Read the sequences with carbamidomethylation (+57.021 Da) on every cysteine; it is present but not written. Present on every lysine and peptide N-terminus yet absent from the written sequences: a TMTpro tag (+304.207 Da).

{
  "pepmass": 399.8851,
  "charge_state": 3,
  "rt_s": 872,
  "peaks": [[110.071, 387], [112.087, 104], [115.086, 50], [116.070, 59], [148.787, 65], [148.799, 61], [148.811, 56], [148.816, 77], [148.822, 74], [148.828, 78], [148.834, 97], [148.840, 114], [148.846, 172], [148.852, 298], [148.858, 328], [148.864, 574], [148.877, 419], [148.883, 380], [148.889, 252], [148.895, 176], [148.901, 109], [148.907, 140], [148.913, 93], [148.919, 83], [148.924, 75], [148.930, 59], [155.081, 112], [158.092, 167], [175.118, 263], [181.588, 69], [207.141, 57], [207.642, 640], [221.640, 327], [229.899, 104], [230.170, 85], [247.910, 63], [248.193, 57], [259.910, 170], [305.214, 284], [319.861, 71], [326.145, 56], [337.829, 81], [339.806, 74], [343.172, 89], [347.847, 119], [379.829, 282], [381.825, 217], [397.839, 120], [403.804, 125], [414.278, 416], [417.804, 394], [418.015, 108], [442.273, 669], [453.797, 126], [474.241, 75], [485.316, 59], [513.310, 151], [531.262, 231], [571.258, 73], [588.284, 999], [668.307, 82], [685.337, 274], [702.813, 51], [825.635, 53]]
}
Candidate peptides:
- HAPGGGGGQR	near certain
Calculated mass: 1196.6335 Da
Cleavages seen: 6 of 9
Protein match: RNA-binding protein 15 (Rbm15, Q0VBL3)
Residues: 281-290
Taxon: Mus musculus
Peak identities: imm. H 110.071 | imm. R-17 112.087 | y1-17 158.092 | y1 175.118 | b1(2+) 221.640 | cleaved tag 305.214 | internal PGGGG 326.145 | y8(2+) 343.172 | a1 414.278 | b1 442.273 | y5 474.241 | a2 485.316 | b2 513.310 | y6 531.262 | y7-17 571.258 | y7 588.284 | y8-17 668.307 | y8 685.337

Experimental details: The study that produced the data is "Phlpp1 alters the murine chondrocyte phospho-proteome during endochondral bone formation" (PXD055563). Organism of origin: Mus musculus. Conditions of this sample: material: chondrocytes; extract: total protein (unenriched); fraction: 06. Peptides were produced with trypsin as the protease. The peptides were measured on Orbitrap Fusion Lumos.